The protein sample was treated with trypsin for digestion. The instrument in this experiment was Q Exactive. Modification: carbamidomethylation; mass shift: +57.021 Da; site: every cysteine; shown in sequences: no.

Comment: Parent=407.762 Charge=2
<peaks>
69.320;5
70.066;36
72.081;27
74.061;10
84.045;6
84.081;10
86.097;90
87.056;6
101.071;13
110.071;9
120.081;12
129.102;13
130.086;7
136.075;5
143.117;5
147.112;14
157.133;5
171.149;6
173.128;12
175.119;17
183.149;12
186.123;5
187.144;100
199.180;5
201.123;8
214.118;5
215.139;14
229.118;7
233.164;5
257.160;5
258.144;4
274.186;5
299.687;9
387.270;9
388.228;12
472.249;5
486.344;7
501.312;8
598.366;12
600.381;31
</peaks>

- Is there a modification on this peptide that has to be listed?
  Nope.

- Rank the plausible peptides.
  TLNVIVR (0.99)

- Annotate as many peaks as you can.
  a2 = 187.144, L/I immonium = 86.097, y5 = 600.381, V immonium = 72.081, y1 = 175.119, b2 = 215.139, a1 = 74.061, y3 = 387.270, y4 = 486.344, N immonium = 87.056, int NV = 214.118, y2-NH3 = 257.160, int NV-CO = 186.123, y2 = 274.186

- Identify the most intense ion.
  m/z: 187.144 | Ion: a2 | Description: the first 2 residues (TL), charge 1+, minus CO